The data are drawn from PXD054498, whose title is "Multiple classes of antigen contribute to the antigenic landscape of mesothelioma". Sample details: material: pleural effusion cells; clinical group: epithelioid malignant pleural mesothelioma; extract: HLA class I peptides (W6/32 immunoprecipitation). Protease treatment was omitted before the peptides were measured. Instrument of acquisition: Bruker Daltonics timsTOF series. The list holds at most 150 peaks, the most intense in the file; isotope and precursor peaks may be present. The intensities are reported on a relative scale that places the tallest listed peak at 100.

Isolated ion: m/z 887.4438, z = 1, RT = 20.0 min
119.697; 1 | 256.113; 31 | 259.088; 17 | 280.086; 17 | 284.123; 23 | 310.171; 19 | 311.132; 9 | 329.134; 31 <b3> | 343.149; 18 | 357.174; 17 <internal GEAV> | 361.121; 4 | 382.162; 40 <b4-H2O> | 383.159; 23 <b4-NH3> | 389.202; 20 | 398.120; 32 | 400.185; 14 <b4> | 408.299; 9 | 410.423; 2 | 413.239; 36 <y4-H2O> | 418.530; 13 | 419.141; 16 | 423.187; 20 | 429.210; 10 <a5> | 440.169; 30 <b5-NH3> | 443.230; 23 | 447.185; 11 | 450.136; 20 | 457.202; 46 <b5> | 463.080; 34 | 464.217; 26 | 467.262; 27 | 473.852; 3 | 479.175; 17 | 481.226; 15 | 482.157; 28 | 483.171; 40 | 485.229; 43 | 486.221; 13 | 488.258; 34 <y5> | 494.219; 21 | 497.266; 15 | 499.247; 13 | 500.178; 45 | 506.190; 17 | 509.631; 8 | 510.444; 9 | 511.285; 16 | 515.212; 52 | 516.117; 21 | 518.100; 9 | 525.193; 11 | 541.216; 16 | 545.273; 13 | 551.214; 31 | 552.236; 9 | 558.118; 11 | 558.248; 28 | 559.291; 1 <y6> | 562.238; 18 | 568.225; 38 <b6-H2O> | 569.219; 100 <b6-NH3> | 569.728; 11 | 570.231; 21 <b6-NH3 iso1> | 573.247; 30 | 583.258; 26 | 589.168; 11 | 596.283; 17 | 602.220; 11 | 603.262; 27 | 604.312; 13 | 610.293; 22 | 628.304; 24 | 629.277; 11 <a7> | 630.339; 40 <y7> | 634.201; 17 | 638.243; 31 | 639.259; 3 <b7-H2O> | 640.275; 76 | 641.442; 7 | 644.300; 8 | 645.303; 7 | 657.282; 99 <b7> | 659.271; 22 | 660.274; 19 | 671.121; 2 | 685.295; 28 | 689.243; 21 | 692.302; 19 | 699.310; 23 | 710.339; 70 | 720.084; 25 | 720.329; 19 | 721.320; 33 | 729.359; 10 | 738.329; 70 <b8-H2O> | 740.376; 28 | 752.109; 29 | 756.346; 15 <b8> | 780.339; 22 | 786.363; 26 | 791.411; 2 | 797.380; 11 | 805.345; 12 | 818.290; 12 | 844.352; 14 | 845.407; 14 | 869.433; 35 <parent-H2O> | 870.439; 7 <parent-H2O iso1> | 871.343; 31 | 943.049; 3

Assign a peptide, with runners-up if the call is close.
- QEAAGEAVL, very high, 99%

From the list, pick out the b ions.
b3, b4, b5, b7 and b8.

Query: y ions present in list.
y5, y6 and y7.

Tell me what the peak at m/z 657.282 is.
m/z: 657.282 | Ion: b7 | Description: the first 7 residues (QEAAGEA), charge 1+